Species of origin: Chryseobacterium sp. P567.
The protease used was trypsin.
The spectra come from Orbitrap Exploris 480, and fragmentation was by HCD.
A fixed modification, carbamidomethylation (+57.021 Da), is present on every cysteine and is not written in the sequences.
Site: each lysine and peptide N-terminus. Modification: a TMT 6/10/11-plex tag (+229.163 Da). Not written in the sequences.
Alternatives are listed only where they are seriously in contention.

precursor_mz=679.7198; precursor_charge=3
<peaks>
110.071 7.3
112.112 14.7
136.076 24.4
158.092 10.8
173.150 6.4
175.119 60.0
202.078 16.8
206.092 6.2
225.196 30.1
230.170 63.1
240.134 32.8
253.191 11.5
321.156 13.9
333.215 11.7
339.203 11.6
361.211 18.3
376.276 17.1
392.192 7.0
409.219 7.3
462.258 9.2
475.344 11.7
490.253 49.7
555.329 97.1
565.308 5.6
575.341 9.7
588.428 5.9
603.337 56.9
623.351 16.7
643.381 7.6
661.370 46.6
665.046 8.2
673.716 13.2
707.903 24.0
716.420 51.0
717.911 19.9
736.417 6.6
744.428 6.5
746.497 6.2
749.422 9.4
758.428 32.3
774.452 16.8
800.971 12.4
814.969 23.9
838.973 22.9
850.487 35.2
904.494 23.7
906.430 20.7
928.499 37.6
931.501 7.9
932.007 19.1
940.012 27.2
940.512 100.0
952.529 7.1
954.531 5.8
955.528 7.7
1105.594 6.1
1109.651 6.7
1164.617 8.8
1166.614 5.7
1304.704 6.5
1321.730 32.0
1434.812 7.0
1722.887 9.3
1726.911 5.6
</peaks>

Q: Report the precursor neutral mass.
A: Take the m/z, subtract 1.00728, multiply what remains by 3, and you get 2036.138 Da.

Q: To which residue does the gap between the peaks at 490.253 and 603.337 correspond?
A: That is a gap of 113.084, so it matches leucine or isoleucine (L/I) (residue mass 113.084).

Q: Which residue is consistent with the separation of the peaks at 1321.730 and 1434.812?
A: A difference of 113.082 is observed; it matches leucine or isoleucine (L/I), residue mass 113.084.

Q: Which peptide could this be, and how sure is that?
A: MEILPDKETIAYR [0.99]

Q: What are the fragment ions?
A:
136.076 immonium Y
158.092 y1-NH3
175.119 y1
230.170 whole tag
321.156 y2-NH3
333.215 a1
361.211 b1
392.192 y3-NH3
409.219 y3
462.258 a2
490.253 b2
555.329 y7++
575.341 a3
603.337 b3
623.351 y5
643.381 b7++
661.370 y9++
673.716 precursor-H2O+++
707.903 b8++
716.420 b4
717.911 y10++
749.422 b9-H2O++
758.428 b9++
774.452 y11++
814.969 b10++
838.973 y12++
850.487 b11++
928.499 b6
1109.651 y7
1304.704 y9-NH3
1321.730 y9
1434.812 y10

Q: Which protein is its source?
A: 2TM domain-containing protein (EU348_19030, A0A411DS22, Chryseobacterium indologenes), residues 1 to 13.

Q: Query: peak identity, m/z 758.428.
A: m/z 758.428 is due to b9++, that is, the first 9 residues (MEILPDKET), charge 2+.

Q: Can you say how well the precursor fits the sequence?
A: The calculated m/z equals 679.7200; accordingly, the error equals -0.3 ppm.